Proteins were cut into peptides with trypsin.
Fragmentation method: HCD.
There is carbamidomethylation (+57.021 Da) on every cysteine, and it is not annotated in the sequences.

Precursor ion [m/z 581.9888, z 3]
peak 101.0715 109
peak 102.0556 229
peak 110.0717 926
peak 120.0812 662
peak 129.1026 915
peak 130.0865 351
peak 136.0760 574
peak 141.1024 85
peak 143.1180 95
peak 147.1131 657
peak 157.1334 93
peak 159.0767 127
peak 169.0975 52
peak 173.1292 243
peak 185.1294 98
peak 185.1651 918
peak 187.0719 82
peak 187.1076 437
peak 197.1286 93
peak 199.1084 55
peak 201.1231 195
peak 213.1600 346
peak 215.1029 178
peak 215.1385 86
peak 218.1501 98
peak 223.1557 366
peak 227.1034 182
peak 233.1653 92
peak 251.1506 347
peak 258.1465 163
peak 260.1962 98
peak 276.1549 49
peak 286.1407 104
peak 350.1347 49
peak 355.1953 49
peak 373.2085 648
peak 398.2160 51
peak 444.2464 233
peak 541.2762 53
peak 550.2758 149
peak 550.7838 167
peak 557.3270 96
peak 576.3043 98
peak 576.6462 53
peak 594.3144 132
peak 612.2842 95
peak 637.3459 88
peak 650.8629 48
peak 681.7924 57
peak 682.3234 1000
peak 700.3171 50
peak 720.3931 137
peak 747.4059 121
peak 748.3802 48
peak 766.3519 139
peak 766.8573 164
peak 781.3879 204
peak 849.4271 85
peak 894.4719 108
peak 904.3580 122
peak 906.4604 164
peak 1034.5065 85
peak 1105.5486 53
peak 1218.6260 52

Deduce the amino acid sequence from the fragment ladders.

The precursor sits at m/z 581.9888 with charge 3+, so the neutral mass is 1742.945 Da.

y series, C-terminal residue first, counted from water plus a proton (19.018):
y1 147.1131: +128.0953 = K
y2 276.1549: +129.0418 = E
y3 373.2085: +97.0536 = P
y4 444.2464: +71.0379 = A
y5 557.3270: +113.0806 = L/I
y6 720.3931: +163.0661 = Y
y7 849.4271: +129.0340 = E
y8 906.4604: +57.0333 = G
y9 1034.5065: +128.0461 = Q
y10 1105.5486: +71.0421 = A
y11 1218.6260: +113.0774 = L/I
Interval from the last y ion to the full peptide (MH+): 525.33 = an unread stretch

b ladder (N-terminus first), start = proton (1.007):
b2 251.1506: +250.1433 = a gap, perhaps H + L/I
b3 398.2160: +147.0654 = F

Across the two ladders, b 398.2160 to the complement of y 1218.6260: 128.12 = K

That gives (250.1433 Da)FKLAQGEYLAPEK; these steps do not settle the rest. L = Leu or Ile.

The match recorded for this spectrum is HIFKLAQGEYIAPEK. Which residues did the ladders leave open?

250.1433: HI, 250.143 by calculation
The whole peptide comes to 1742.936 Da, against 1742.945 measured.

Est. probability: 99%
Ion assignments: imm(Q) (101.0715) | imm(E) (102.0556) | imm(H) (110.0717) | imm(F) (120.0812) | y1-H2O (129.1026) | y1-NH3 (130.0865) | imm(Y) (136.0760) | int AP-CO (141.1024) | y1 (147.1131) | int LA-CO (157.1334) | int GE-CO (159.0767) | int AP (169.0975) | int LA (185.1294) | int GE (187.0719) | y3(2+) (187.1076) | int PE-CO (199.1084) | a2 (223.1557) | int PE (227.1034) | b2 (251.1506) | y2-H2O (258.1465) | y2 (276.1549) | int GEY (350.1347) | y3-H2O (355.1953) | y3 (373.2085) | b3 (398.2160) | y4 (444.2464) | y5 (557.3270) | precursor-NH3(3+) (576.3043) | b10(2+) (594.3144) | b11(2+) (650.8629) | y6 (720.3931) | y13(2+) (747.4059) | y7 (849.4271) | y8 (906.4604) | y9 (1034.5065) | y10 (1105.5486) | y11 (1218.6260)